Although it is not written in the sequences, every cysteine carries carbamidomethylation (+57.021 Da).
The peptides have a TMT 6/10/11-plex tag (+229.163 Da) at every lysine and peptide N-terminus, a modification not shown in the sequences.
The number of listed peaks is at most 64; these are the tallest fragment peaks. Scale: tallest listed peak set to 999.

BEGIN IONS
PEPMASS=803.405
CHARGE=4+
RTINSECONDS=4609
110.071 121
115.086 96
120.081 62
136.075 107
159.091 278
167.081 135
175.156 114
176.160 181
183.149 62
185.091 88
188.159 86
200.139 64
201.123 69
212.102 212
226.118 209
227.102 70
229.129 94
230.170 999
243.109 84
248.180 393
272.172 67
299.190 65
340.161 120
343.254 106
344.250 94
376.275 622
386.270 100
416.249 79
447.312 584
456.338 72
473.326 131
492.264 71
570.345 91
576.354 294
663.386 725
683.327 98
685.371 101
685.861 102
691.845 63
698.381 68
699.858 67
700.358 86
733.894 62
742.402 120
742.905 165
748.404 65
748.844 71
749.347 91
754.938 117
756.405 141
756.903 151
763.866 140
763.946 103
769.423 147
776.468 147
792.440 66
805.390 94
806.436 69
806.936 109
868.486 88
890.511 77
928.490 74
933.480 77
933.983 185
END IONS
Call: RS(ph)QERDNLGMLVWSPNQNLSEAK, secure
Calculated mass: 3209.6058 Da; Intensity explained: 51%; Bond coverage: 10 of 22; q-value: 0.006; Species: Homo sapiens; Order not fixed by the main ion series: S2-G9, V12-Q17
Fragment matches:
y1	376.275
y2	447.312
y3	576.354
y4	663.386
y5	776.468
y6	890.511
b1	386.270
b9^2	683.327
b10^2	748.844
b11^2	805.390
b5-H3PO4	868.486
b6-H3PO4^2	492.264
b10-H3PO4^2	699.858
b11-H3PO4^2	756.405
int. PNQ	340.161
imm. W	159.091
intact tag	230.170
b10-H3PO4^2+i	700.358
b10^2+i	749.347
b11-H3PO4^2+i	756.903

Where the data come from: Taxonomy: Homo sapiens. Sample details: strain: KKU-213; material: biliary tract cancer cells; extract: IMAC phosphopeptide enrichment. Peptides were produced with trypsin as the protease. Measured on Q Exactive.